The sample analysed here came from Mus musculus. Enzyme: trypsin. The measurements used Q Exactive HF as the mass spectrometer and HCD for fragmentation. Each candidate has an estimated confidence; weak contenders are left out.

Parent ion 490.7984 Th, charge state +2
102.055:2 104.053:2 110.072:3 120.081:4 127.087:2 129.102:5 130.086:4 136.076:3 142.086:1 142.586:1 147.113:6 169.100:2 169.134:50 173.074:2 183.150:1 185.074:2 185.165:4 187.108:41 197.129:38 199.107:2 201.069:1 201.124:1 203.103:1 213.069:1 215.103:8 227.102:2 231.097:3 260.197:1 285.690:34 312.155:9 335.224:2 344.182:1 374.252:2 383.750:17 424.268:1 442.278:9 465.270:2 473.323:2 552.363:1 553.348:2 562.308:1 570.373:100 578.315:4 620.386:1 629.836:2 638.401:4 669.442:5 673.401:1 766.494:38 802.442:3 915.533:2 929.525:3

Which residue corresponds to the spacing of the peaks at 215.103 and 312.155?
The separation is 97.052, consistent with proline (P) at residue mass 97.053.

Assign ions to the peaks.
* 147.113 = y1
* 374.252 = y3
* 473.323 = y4
* 570.373 = y5
* 285.690 = y5(2+)
* 669.442 = y6
* 335.224 = y6(2+)
* 766.494 = y7
* 383.750 = y7(2+)
* 215.103 = b2
* 312.155 = b3
* 129.102 = y1-H2O
* 130.086 = y1-NH3
* 553.348 = y5-NH3
* 187.108 = a2
* 169.134 = VP-CO internal
* 197.129 = VP internal
* 424.268 = PVAR internal
* 620.386 = PVPVAR internal

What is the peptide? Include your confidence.
DVPVPVARK, secure, 99%